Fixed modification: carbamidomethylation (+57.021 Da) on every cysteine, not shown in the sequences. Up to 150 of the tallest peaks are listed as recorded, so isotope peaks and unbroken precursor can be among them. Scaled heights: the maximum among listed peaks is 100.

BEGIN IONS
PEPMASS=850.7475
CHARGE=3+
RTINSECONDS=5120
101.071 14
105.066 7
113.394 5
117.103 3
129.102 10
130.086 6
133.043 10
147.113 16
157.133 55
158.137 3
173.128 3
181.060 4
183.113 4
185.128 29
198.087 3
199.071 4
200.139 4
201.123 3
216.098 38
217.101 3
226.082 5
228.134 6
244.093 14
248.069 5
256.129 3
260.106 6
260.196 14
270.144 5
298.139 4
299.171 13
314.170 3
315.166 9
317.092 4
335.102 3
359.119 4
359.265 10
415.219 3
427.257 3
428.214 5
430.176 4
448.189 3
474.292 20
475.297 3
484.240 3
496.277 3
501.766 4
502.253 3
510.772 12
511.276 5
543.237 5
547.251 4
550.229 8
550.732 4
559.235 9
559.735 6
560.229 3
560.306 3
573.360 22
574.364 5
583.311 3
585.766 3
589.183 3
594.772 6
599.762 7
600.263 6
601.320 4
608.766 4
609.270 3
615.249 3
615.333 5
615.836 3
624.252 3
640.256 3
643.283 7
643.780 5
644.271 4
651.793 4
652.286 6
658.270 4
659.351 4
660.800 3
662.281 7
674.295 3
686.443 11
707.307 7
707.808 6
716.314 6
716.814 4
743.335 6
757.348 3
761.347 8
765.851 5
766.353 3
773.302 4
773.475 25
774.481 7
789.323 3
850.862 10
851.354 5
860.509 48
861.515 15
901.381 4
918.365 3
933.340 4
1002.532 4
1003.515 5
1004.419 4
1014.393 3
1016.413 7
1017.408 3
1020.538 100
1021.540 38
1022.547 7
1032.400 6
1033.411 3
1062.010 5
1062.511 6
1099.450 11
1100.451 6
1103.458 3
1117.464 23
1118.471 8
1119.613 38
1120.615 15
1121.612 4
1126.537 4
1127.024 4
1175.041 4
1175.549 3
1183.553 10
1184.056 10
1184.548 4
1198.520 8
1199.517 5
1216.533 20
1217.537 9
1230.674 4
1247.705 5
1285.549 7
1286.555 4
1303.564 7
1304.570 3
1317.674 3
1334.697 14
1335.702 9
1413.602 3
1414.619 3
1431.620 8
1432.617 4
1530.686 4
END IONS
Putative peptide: ALNEDDDKDTVSQVCSSIVDVIK (very strong, 99%)
PTMs: only the fixed ones
Formula: C105H176N28O43S
Theoretical neutral mass: 2549.2167 Da
Intensity explained: 85%
Bonds covered: 20 of 22
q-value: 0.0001
Assignments: y1 (147.113), y2 (260.196), y3 (359.265), y4 (474.292), y5 (573.360), y6 (686.443), y7 (773.475), y8 (860.509), y9 (1020.538), y9++ (510.772), y10 (1119.613), y10++ (560.306), y12 (1334.697), y19++ (1062.010), y20++ (1126.537), y21++ (1183.553), b2 (185.128), b3 (299.171), b4 (428.214), b5 (543.237), b6 (658.270), b8 (901.381), b9 (1016.413), b10 (1117.464), b10++ (559.235), b11 (1216.533), b11++ (608.766), b12 (1303.564), b12++ (652.286), b13 (1431.620), b13++ (716.314), b14 (1530.686), b14++ (765.851), y1-H2O (129.102), y1-NH3 (130.086), y9-H2O (1002.532), y9-NH3 (1003.515), y9-H2O++ (501.766), y11-H2O++ (615.333), y12-NH3 (1317.674), y21-NH3++ (1175.041), b6-H2O (640.256), b10-H2O (1099.450), b10-H2O++ (550.229), b11-H2O (1198.520), b11-H2O++ (599.762), b12-H2O (1285.549), b12-H2O++ (643.283), b13-H2O (1413.602), b13-H2O++ (707.307), a2 (157.133), TV-CO internal (173.128), TV-H2O internal (183.113), SQ-H2O internal (198.087), LN-CO internal (200.139), TV internal (201.123), SQ internal (216.098), NE-H2O internal (226.082), LN internal (228.134), NE internal (244.093), CS internal (248.069), VC internal (260.106), VDV internal (314.170), VSQ internal (315.166), CSS-H2O internal (317.092), CSS internal (335.102), NED internal (359.119), SIVD internal (415.219), IVDV internal (427.257), CSSI internal (448.189), Imm-Q (101.071), Imm-C(cam) (133.043), a2 isotope (158.137), SQ internal isotope (217.101), y4 isotope (475.297), y9++ isotope (511.276), b10-H2O++ isotope (550.732), b10++ isotope (559.735), y5 isotope (574.364), b11-H2O++ isotope (600.263), b11++ isotope (609.270), y11-H2O++ isotope (615.836), b12-H2O++ isotope (643.780), b13-H2O++ isotope (707.808), b13++ isotope (716.814), b14++ isotope (766.353), y7 isotope (774.481), y8 isotope (861.515), b9 isotope (1017.408), y9 isotope (1021.540), y9 2nd isotope (1022.547), y19++ isotope (1062.511), b10-H2O isotope (1100.451), b10 isotope (1118.471), y10 isotope (1120.615), y10 2nd isotope (1121.612), y21-NH3++ isotope (1175.549), y21++ isotope (1184.056), y21++ 2nd isotope (1184.548), b11-H2O isotope (1199.517), b11 isotope (1217.537), b12-H2O isotope (1286.555), b12 isotope (1304.570), y12 isotope (1335.702), b13 isotope (1432.617)

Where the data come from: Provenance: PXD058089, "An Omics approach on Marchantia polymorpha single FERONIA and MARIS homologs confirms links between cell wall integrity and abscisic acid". Derived from Marchantia polymorpha. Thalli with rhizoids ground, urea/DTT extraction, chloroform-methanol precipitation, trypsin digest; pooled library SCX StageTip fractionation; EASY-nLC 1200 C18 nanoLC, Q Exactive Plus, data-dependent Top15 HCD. The sample: run type: fraction series; material: thallus with rhizoids; pooled conditions: Tak-1, Tak-2, Mpfer-1, Mpmri-1; extract: strong cation exchange fractionation; fraction: SCX fraction 5. The protein sample was treated with trypsin for digestion. MS2 spectra: HCD, acquired on Q Exactive Plus.